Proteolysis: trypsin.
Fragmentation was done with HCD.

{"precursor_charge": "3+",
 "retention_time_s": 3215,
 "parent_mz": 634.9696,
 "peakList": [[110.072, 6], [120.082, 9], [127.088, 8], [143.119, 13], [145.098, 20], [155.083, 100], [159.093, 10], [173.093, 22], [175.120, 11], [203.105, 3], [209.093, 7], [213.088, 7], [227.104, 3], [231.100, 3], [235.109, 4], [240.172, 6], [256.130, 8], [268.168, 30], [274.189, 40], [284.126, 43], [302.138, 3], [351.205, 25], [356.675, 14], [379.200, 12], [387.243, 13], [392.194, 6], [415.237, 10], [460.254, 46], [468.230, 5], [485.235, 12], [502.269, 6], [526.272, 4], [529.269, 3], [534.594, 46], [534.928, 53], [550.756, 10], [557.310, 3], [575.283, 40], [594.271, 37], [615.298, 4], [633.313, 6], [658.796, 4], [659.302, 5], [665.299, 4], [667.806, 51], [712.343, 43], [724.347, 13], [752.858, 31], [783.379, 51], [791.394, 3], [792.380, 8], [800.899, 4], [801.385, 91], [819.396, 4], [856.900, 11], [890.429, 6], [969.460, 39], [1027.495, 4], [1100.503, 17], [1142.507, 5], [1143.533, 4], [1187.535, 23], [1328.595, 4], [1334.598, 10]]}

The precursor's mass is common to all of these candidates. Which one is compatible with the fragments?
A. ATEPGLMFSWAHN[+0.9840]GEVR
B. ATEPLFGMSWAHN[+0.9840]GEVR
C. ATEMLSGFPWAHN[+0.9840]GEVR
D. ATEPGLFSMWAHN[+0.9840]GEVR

Choice D (ATEPGLFSMWAHN[+0.9840]GEVR). The b and y ion matches total 18 for A, 17 for B, 14 for C and 21 for D.

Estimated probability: 0.99
Peak annotations:
175.12  y1
274.19  y2
460.25  y4
575.28  y5
712.34  y6
356.68  y6(2+)
783.38  y7
392.19  y7(2+)
969.46  y8
485.24  y8(2+)
1100.50  y9
550.76  y9(2+)
1187.54  y10
594.27  y10(2+)
1334.60  y11
667.81  y11(2+)
724.35  y12(2+)
752.86  y13(2+)
801.39  y14(2+)
534.59  y14(3+)
173.09  b2
302.14  b3
658.80  y11-H2O(2+)
792.38  y14-H2O(2+)
856.90  y15-H2O(2+)
155.08  b2-H2O
284.13  b3-H2O
145.10  a2
203.11  TE-CO internal
209.09  EP-H2O internal
213.09  TE-H2O internal
227.10  EP internal
231.10  TE internal
235.11  FS internal
268.17  PGL internal
415.24  PGLF internal
502.27  PGLFS internal
633.31  PGLFSM internal
110.07  imm(H)
120.08  imm(F)
159.09  imm(W)
534.93  y14(3+) 13C
659.30  y11-H2O(2+) 13C